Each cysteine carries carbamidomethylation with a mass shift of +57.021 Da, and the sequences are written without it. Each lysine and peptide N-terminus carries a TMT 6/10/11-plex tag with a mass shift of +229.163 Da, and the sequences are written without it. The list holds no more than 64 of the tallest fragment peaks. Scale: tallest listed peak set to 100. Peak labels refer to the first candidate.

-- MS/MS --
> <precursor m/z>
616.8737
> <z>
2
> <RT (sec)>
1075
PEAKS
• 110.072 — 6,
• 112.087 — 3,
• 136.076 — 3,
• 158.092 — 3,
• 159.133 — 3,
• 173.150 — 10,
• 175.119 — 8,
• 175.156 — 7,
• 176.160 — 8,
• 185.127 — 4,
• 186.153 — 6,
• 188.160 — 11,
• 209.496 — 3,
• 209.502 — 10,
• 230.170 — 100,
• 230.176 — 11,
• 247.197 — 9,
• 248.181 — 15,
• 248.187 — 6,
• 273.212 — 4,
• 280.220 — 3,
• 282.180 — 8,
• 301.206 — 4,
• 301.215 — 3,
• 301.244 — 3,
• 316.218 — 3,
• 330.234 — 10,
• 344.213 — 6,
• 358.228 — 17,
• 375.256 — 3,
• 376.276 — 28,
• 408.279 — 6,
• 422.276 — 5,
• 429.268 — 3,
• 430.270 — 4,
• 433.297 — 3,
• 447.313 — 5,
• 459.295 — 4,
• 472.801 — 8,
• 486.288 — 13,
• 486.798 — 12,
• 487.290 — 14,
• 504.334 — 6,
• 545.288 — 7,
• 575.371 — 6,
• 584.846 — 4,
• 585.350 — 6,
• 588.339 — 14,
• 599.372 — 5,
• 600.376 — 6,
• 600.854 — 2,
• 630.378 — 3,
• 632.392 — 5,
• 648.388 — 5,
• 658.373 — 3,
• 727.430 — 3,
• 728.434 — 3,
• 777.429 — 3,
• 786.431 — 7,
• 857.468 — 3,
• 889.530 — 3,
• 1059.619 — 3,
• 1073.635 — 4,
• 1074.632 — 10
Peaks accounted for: 376.276 y1; 447.313 y2; 575.371 y3; 889.530 y6; 344.213 b1; 545.288 b3; 658.373 b4; 786.431 b5; 857.468 b6; 316.218 a1; 630.378 a4; 230.170 tag ion
Possible identities:
- NSNIQAK (0.90)
Theoretical neutral mass: 1231.7290 Da; Precursor error: +3.1 ppm; Cleavages seen: 5 of 6; Protein match: SHC SH2 domain-binding protein 1 (SHCBP1, Q8NEM2); Position in protein: 316-322; Species: Homo sapiens; Precursor neutral mass: 1231.733 Da; Residues the ladder does not order: S2-N3

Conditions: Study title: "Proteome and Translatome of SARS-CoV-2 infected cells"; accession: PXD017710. Sample organism: Homo sapiens. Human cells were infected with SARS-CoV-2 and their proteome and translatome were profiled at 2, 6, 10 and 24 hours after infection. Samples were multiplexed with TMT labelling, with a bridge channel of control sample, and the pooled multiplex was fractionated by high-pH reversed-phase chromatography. Sample details: run type: fraction series; material: cells; fraction: 4. Protein cleavage by trypsin. Setup: Q Exactive HF, HCD.